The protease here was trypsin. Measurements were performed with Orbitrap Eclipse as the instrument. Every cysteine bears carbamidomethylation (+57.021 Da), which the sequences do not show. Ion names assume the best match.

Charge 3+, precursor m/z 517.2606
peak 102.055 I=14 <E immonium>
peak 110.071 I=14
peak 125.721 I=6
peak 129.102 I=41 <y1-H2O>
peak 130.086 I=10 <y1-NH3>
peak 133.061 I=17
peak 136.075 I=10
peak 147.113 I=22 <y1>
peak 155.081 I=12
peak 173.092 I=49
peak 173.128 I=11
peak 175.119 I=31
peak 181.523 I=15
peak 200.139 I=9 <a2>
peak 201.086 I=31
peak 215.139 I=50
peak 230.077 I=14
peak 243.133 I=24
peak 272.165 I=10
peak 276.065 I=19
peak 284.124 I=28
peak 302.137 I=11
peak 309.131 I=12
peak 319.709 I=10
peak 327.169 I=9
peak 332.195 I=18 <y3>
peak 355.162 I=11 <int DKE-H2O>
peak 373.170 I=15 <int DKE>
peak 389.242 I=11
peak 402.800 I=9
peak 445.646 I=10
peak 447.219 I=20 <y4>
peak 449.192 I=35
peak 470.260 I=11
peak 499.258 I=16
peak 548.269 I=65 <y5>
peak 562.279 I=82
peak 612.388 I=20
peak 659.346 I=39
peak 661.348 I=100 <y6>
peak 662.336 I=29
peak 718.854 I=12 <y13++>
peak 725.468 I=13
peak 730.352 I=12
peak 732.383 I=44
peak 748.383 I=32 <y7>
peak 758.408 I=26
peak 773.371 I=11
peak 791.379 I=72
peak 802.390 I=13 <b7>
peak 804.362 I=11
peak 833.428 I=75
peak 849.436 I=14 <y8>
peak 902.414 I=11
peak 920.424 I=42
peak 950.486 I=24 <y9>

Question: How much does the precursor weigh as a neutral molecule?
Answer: Result 1548.760 Da; calc: (m/z − 1.00728) × 3.

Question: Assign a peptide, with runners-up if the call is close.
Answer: INDKETTSLTDNAK 99%

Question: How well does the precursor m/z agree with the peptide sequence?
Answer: A theoretical m/z of 517.2617 puts the error at -2.0 ppm.

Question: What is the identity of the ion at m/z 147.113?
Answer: m/z 147.113 represents y1, namely the last residue (K), charge 1+.

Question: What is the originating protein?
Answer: 60S ribosomal protein L7-B, putative (TGME49_250730, A0A125YXK1), residues 184 to 197.